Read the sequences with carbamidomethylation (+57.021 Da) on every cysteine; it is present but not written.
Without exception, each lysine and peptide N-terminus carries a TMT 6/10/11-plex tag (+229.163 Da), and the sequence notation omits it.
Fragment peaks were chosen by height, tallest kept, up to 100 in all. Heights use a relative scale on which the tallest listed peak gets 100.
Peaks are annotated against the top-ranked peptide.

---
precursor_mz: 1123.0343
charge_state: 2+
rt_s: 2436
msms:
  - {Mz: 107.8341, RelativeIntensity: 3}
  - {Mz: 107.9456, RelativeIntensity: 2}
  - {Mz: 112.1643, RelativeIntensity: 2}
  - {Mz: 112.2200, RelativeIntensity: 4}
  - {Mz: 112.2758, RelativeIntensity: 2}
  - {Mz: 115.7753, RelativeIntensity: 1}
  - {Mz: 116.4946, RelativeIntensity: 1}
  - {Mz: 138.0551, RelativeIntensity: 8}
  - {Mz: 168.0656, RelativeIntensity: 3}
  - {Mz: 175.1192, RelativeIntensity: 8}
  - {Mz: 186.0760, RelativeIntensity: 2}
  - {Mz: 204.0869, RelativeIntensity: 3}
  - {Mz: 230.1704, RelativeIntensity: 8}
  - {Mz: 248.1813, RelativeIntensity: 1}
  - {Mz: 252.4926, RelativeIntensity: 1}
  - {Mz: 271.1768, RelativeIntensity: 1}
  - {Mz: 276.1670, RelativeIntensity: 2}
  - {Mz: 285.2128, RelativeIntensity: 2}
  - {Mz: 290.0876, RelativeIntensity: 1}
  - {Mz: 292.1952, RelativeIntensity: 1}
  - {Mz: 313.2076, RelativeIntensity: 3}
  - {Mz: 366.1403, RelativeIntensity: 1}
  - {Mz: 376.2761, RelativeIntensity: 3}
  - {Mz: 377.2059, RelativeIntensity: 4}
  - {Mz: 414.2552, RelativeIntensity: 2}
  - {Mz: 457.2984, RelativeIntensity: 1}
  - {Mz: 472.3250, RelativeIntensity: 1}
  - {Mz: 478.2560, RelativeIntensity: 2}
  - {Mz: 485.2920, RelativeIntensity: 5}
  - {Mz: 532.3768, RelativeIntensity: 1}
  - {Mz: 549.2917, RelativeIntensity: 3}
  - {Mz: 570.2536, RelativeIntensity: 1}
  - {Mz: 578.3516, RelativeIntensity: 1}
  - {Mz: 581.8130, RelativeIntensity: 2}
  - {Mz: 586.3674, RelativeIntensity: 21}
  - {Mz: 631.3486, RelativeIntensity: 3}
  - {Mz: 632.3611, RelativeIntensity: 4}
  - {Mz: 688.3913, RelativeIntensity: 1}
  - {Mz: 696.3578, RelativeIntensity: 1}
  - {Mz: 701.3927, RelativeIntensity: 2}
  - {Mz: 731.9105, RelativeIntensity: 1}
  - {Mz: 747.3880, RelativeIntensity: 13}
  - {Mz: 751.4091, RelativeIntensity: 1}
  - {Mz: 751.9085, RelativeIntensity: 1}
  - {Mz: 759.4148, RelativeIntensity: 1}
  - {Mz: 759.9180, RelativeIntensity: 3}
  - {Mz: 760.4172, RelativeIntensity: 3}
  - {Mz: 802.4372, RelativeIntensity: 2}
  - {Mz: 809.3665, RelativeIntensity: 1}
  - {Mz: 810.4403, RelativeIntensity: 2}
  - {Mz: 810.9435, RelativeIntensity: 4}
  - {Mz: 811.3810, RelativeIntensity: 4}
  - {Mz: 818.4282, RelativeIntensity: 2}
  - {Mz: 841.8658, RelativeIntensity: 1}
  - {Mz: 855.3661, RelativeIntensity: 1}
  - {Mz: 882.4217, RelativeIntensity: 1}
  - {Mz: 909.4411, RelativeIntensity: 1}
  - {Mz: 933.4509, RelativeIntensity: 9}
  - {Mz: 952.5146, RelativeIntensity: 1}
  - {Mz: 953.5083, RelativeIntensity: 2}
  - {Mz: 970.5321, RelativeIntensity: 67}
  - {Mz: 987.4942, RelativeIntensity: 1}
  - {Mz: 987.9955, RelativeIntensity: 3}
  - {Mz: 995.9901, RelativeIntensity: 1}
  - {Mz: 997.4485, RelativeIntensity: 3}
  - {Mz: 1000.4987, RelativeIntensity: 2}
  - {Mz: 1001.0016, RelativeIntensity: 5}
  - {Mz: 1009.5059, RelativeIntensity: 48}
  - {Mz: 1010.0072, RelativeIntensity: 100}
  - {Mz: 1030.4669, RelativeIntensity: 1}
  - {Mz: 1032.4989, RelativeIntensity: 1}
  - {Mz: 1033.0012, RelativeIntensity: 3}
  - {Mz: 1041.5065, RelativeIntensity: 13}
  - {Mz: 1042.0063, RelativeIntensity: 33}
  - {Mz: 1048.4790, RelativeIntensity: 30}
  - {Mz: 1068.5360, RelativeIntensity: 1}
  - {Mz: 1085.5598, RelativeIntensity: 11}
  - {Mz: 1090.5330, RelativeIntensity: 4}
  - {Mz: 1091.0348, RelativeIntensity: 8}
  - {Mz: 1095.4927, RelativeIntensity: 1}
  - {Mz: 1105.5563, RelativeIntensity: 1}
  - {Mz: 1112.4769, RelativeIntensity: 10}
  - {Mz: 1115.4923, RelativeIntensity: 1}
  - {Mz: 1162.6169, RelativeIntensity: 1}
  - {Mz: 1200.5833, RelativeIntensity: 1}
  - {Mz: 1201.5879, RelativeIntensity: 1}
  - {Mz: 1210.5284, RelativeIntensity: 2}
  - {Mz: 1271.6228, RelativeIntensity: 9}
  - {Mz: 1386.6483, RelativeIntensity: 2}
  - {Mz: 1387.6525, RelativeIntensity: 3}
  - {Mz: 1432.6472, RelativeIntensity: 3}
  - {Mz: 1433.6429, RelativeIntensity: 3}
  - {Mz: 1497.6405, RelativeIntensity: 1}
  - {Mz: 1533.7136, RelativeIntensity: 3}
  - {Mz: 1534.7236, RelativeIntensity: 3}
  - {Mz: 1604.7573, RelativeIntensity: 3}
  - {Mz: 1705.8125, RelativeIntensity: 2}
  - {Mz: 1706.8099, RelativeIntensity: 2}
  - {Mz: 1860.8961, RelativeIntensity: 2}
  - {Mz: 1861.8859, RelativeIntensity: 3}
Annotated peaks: 377.2059 is b1 +M[+15.9949], 478.2560 is b2 +T, 549.2917 is b3 +A, 696.3578 is b4 +F, 811.3810 is b5 +D, 882.4217 is b6 +A, 997.4485 is b7 +D, 1112.4769 is b8 +D, 1032.4989 is b17^2, 414.2552 is b2-CH4SO, 485.2920 is b3-CH4SO, 632.3611 is b4-CH4SO, 747.3880 is b5-CH4SO, 818.4282 is b6-CH4SO, 933.4509 is b7-CH4SO, 1048.4790 is b8-CH4SO, 1432.6472 is b12-CH4SO, 1091.0348 is precursor-CH4SO^2, 230.1704 is tag ion, 1433.6429 is b12-CH4SO 13C
Interpretation: M[+15.9949]TAFDADDPATDNALLRY 0.60; anything else 0.40
Observed mass: 2244.054 Da

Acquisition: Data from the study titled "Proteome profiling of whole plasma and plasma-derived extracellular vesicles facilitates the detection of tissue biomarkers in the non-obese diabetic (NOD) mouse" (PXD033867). The biological material was derived from Mus musculus. Conditions of this sample: strain: NOD; fraction: HiRIEF fraction 02. Cleaved with trypsin. The peptide ions were fragmented by HCD; the mass spectrometer was Q Exactive HF.